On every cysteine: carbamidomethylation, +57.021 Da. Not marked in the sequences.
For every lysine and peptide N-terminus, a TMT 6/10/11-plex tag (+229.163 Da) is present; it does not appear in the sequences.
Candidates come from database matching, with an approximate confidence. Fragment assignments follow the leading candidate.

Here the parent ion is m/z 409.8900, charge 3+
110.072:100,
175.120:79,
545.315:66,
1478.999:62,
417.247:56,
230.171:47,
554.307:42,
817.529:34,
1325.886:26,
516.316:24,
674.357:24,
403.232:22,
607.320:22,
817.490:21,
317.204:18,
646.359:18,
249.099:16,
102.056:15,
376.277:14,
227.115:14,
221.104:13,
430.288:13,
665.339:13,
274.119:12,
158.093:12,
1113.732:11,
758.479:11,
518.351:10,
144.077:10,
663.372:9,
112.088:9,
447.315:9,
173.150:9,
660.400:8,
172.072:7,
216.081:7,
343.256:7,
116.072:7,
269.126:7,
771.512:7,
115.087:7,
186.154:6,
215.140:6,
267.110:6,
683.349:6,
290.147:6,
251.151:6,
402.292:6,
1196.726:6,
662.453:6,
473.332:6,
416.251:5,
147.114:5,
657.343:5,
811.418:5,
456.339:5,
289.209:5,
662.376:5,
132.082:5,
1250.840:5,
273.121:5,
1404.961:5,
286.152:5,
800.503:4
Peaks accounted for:
175.12	y1
417.25	y3
554.31	y4
683.35	y5
317.20	b1
430.29	b2
545.32	b3
674.36	b4
811.42	b5
158.09	y1-NH3
286.15	y2-H2O
665.34	y5-H2O
289.21	a1
402.29	a2
646.36	a4
249.10	int. EH-H2O
251.15	int. HL
267.11	int. EH
102.06	immonium E
110.07	immonium H
112.09	immonium R-NH3
230.17	cleaved tag
Putative peptide: SLDEHLER
Match confidence: secure, 99%
Calculated mass: 1226.6458 Da; Mass error: +1.9 ppm; Cleavages seen: 6 of 7; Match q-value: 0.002; Organism: Cupriavidus necator; Precursor neutral mass: 1226.648 Da

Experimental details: The sample was taken from Cupriavidus necator H16. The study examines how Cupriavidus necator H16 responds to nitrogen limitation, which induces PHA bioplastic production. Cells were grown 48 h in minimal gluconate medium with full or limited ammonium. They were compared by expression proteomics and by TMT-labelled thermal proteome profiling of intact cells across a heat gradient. Experimental condition: strain: H16; material: cells. Proteins were digested with trypsin. Measurements were performed with Q Exactive as the instrument. Fragment m/z values are singly charged equivalents where a charge could be assigned, and as recorded otherwise.